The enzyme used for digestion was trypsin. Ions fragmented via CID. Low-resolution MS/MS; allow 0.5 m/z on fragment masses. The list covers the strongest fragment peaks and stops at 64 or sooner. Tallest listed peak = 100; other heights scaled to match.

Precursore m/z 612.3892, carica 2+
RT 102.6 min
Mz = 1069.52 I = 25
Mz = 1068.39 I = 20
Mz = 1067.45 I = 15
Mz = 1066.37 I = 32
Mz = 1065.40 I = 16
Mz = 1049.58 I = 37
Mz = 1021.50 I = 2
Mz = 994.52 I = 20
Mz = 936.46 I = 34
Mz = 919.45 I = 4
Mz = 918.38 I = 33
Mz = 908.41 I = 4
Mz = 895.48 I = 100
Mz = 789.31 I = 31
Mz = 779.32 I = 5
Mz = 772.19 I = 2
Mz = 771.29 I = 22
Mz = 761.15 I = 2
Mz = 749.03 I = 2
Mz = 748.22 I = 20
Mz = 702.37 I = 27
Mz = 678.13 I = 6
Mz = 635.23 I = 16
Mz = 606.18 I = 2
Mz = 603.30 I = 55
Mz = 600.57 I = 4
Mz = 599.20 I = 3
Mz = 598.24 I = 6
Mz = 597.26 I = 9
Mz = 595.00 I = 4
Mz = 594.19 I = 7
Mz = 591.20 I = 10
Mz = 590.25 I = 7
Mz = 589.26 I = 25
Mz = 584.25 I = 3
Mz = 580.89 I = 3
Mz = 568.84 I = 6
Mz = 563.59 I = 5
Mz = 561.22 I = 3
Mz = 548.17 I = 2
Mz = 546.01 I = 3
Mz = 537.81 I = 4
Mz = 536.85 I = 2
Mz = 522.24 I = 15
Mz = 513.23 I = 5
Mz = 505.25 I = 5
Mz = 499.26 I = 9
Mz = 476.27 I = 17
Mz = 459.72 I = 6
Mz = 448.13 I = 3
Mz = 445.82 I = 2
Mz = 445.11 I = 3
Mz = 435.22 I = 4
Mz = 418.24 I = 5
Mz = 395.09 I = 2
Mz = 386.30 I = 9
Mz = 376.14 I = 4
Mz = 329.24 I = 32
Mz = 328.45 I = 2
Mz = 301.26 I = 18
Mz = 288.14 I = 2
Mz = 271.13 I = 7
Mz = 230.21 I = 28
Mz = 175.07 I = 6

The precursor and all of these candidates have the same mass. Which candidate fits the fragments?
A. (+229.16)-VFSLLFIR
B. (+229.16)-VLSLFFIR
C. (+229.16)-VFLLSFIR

C, which is (+229.16)-VFLLSFIR. For the b and y ions, the match counts are 13 for A, 9 for B and 15 for C.

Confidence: secure, 99%
Ion assignments: y1 175.07, y2-NH3 271.13, y2 288.14, a1 301.26, b1 329.24, y3-NH3 418.24, y3 435.22, b2 476.27, y4-NH3 505.25, y4 522.24, a3 561.22, b3 589.26, b3 M+1 590.25, precursor-H2O++ 603.30, y5 635.23, b4 702.37, b5 789.31, y7 895.48, b6-H2O 918.38, b6-H2O M+1 919.45, b6 936.46, b7 1049.58